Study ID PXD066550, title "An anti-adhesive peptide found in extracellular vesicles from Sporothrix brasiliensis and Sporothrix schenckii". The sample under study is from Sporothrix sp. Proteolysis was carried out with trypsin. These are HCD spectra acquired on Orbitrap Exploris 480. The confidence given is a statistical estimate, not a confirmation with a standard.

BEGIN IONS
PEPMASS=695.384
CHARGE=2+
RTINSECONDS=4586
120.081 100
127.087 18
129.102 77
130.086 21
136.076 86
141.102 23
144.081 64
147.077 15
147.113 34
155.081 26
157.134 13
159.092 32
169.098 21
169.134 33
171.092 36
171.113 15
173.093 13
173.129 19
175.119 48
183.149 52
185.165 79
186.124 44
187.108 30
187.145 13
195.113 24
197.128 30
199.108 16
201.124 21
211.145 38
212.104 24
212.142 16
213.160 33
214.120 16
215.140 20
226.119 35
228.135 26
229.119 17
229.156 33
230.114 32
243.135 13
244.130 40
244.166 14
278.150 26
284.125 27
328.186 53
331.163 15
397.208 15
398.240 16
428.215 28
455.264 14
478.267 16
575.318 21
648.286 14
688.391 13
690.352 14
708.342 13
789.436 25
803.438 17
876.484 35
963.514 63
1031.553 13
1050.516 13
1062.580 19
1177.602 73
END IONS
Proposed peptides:
  VIDVSSTIAESIR	99%
Molecular formula: C59H104N16O22 | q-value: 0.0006 | Observed mass: 1388.753 Da | Order taken from the database: V1-I2, A9-I12
Interpreted peaks:
- 175.119: y1
- 185.165: a2
- 213.160: b2
- 328.186: b3
- 575.318: y5
- 688.391: y6
- 789.436: y7
- 876.484: y8
- 963.514: y9
- 1062.580: y10
- 1177.602: y11